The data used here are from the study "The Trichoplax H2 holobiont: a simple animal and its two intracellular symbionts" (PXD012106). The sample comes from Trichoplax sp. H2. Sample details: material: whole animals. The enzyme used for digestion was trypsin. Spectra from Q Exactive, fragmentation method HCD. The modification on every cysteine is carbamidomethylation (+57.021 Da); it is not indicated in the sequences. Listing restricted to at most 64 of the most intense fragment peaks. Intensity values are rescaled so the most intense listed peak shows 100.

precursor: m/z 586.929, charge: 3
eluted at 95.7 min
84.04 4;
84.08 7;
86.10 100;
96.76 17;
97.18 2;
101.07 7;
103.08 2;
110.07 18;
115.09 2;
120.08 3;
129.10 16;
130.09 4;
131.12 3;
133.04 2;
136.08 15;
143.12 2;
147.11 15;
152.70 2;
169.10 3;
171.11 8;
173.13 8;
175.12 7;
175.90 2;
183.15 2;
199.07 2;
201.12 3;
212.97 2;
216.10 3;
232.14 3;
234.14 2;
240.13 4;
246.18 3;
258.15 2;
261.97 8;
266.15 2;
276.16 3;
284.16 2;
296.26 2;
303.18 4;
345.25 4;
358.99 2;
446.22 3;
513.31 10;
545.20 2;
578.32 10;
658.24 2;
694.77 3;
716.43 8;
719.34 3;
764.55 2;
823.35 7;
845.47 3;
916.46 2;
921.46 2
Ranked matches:
* IGSICCHCEEPIAGR, 0.99
PTMs: only the fixed ones
Formula: C70H115N23O24S3
Calculated monoisotopic mass: 1757.7647 Da
Bonds covered: 8 of 14
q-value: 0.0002
Residues the ladder does not order: C5-E10, P11-I12
Assignments: 175.12 y1, 232.14 y2, 303.18 y3, 513.31 y5, 694.77 y11^2+, 823.35 y14^2+, 171.11 b2, 258.15 b3, 240.13 b3-18, 143.12 a2, 173.13 internal SI-28, 201.12 internal SI, 84.04 imm E-18, 86.10 imm L/I, 110.07 imm H, 133.04 imm C(cam)